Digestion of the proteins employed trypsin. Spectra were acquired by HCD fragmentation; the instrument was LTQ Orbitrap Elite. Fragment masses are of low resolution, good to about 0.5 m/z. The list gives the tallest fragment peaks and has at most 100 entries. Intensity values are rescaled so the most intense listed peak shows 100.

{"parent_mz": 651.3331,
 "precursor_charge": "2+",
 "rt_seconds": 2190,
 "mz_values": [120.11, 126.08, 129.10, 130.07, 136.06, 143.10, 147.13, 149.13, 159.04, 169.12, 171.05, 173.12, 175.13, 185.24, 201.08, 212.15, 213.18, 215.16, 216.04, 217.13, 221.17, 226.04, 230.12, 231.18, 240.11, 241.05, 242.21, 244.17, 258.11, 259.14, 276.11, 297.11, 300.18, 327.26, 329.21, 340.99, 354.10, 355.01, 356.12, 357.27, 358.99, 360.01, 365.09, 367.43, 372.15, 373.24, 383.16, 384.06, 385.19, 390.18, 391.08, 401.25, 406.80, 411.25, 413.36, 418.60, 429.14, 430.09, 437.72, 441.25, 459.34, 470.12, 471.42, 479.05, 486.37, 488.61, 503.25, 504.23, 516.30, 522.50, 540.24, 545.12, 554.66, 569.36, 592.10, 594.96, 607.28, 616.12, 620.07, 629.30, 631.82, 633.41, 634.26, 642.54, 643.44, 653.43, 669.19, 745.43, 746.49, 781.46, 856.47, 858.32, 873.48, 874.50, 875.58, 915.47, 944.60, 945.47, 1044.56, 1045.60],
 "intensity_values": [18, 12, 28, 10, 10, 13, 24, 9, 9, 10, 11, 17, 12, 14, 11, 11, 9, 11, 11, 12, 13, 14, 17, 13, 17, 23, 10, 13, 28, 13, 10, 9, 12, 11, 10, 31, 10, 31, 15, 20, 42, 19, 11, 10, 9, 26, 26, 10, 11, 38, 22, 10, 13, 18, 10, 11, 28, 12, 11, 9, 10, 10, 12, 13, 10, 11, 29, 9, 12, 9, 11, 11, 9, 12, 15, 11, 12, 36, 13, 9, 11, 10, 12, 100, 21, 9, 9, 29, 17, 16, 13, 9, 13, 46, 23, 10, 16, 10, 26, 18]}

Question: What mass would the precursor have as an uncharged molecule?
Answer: Multiplying (m/z − 1.00728) by 2 gives a neutral mass of 1300.652 Da.

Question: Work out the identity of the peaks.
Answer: 147.13 (y1) | 276.11 (y2) | 390.18 (y3) | 503.25 (y4) | 745.43 (y6) | 874.50 (y7) | 1044.56 (y9) | 258.11 (b2) | 129.10 (y1-H2O) | 372.15 (y3-H2O) | 856.47 (y7-H2O) | 240.11 (b2-H2O) | 241.05 (b2-NH3) | 297.11 (b3-H2O) | 411.25 (b4-NH3) | 540.24 (b5-NH3) | 230.12 (a2) | 642.54 (p-H2O(2+)) | 504.23 (y4 isotope) | 746.49 (y6 isotope) | 875.58 (y7 isotope) | 1045.60 (y9 isotope)

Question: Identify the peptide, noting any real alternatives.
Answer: QEGLEELINEK
ID confidence: secure, 99%

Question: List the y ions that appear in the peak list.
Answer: y1, y2, y3, y4, y6, y7 and y9.

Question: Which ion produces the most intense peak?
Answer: m/z: 642.54 | Ion: p-H2O(2+) | Description: the whole peptide after loss of water